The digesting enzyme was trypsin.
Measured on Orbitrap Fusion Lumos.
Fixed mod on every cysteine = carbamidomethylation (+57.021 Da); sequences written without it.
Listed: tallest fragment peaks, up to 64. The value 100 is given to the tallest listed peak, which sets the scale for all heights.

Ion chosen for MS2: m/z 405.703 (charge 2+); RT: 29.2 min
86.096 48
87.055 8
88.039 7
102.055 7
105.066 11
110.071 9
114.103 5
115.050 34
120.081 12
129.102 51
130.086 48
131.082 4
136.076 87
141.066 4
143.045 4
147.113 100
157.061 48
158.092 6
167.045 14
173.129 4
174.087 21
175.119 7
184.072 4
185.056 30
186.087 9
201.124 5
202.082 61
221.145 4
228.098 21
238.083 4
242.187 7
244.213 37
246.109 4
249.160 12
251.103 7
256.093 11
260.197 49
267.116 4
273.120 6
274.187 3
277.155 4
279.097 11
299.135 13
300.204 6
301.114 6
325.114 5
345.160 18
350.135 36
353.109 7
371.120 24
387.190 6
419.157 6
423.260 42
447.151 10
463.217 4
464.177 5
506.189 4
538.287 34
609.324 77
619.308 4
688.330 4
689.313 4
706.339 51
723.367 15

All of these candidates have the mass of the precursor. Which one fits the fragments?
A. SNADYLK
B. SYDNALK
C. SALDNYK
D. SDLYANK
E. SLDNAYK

Answer A: SNADYLK.

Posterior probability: 99%
Peak identities:
86.096 imm(L/I)
87.055 imm(N)
88.039 imm(D)
129.102 y1-H2O
130.086 y1-NH3
136.076 imm(Y)
147.113 y1
158.092 internal-NA-CO
174.087 a2
184.072 b2-H2O
185.056 b2-NH3
186.087 internal-NA
202.082 b2
242.187 y2-H2O
249.160 internal-YL-CO
251.103 internal-DY-CO
256.093 b3-NH3
260.197 y2
273.120 b3
277.155 internal-YL
279.097 internal-DY
301.114 internal-NAD
350.135 internal-ADY
371.120 b4-NH3
423.260 y3
463.217 internal-ADYL
464.177 internal-NADY
538.287 y4
609.324 y5
706.339 y6-NH3
723.367 y6